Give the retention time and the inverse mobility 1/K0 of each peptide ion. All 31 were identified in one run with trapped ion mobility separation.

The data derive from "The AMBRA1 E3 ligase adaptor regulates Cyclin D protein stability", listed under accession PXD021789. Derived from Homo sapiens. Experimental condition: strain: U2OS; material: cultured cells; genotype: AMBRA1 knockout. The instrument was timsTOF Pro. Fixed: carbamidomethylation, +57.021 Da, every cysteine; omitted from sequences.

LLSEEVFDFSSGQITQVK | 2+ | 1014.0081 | 28.4 min | 1.193
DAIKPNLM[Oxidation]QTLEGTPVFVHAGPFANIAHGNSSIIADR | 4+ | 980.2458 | 29.2 min | 1.180
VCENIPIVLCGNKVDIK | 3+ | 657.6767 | 22.9 min | 0.954
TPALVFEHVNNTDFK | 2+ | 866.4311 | 20.2 min | 1.136
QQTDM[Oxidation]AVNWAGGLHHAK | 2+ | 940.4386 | 12.1 min | 1.156
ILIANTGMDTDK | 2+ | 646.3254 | 14.9 min | 0.971
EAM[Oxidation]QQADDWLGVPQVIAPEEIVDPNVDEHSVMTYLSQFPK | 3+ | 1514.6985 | 39.7 min | 1.249
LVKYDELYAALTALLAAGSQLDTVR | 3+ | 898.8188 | 45.1 min | 1.003
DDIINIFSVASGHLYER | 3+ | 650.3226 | 31.9 min | 0.939
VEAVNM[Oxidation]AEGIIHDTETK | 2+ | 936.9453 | 17.7 min | 1.157
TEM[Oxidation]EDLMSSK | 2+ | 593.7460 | 7.7 min | 0.906
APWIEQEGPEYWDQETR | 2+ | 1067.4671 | 23.3 min | 1.196
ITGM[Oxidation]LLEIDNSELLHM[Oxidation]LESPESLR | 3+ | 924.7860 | 31.9 min | 1.055
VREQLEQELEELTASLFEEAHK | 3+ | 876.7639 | 37.7 min | 1.077
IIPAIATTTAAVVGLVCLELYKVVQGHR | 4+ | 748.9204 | 46.9 min | 0.990
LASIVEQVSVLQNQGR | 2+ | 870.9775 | 23.7 min | 1.100
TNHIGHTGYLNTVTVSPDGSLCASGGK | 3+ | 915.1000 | 17.3 min | 1.007
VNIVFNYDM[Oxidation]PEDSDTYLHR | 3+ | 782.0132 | 22.5 min | 0.960
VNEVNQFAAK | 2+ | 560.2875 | 9.5 min | 0.907
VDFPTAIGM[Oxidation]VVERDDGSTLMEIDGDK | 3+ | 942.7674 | 30.2 min | 1.021
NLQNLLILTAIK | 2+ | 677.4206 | 32.1 min | 1.007
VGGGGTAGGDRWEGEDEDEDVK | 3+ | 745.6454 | 10.3 min | 0.900
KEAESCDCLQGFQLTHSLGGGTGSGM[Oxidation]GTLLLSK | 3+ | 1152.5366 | 23.6 min | 1.111
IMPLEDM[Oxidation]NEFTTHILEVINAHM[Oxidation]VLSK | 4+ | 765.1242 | 35.0 min | 0.981
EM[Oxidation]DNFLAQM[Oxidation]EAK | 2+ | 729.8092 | 12.8 min | 1.004
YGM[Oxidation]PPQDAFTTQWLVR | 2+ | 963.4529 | 26.2 min | 1.163
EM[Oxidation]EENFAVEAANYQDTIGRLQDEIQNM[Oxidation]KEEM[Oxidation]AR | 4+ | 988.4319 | 28.1 min | 1.069
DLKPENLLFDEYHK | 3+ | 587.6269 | 21.7 min | 0.887
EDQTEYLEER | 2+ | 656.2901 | 10.3 min | 0.949
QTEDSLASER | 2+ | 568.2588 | 4.4 min | 0.883
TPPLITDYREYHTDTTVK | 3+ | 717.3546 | 17.4 min | 0.940